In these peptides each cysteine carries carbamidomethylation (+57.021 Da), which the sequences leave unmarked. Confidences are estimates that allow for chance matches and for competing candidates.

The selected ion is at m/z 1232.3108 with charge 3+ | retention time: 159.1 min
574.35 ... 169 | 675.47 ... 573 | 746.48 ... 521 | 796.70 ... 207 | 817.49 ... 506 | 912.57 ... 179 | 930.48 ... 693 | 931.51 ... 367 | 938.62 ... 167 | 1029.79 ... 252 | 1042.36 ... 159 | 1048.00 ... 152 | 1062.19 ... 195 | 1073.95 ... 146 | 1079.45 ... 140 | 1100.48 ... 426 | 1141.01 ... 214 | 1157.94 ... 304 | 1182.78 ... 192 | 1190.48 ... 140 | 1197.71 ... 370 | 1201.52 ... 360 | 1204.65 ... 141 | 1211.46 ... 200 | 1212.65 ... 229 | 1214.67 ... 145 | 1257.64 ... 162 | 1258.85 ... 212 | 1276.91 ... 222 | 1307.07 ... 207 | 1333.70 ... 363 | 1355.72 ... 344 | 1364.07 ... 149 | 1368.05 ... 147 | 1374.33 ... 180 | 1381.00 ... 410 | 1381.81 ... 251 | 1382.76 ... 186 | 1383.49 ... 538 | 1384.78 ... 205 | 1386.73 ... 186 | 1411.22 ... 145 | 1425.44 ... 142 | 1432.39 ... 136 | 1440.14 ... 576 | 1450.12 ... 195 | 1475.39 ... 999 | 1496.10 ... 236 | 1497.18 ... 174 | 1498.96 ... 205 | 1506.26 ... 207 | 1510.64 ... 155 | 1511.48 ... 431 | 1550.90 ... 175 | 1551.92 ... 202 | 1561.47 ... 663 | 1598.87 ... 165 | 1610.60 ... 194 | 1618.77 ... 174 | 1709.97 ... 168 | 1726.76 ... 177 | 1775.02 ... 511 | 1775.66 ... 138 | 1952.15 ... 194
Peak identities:
- 574.35: y5
- 675.47: y6
- 746.48: y7
- 796.70: b7
- 817.49: y8
- 912.57: y9-18
- 930.48: y9 or y17^2
- 1029.79: y10
- 1100.48: y20^2
- 1157.94: y21^2
- 1182.78: b10
- 1333.70: b23^2
- 1374.33: b24-18^2
- 1381.00: b12
- 1381.81: b12 iso1
- 1383.49: b24^2
- 1440.14: b25^2
- 1450.12: y26^2
- 1475.39: b26^2
- 1496.10: b13
- 1497.18: b13 iso1
- 1561.47: b28^2
- 1618.77: b29^2
- 1775.02: b32^2
Matches: {"EILDVIIKEEVVDPEDIDMLQ[+0.9840]DLVLAATNEALK": "85%"}
Mass error: -1.5 ppm | Order taken from the database: E1-I7, K8-E10, P14-L23, E30-L32

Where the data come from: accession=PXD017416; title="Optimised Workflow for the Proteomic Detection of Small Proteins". This one is from Bacillus subtilis subsp. subtilis str. 168. Conditions of this sample: strain: 168 trp+; material: cells; extract: trypsin digest; method: LTQ Orbitrap Elite, CID. Proteolysis was carried out with trypsin. Fragmented using CID. Fragment m/z values are accurate only to about 0.5.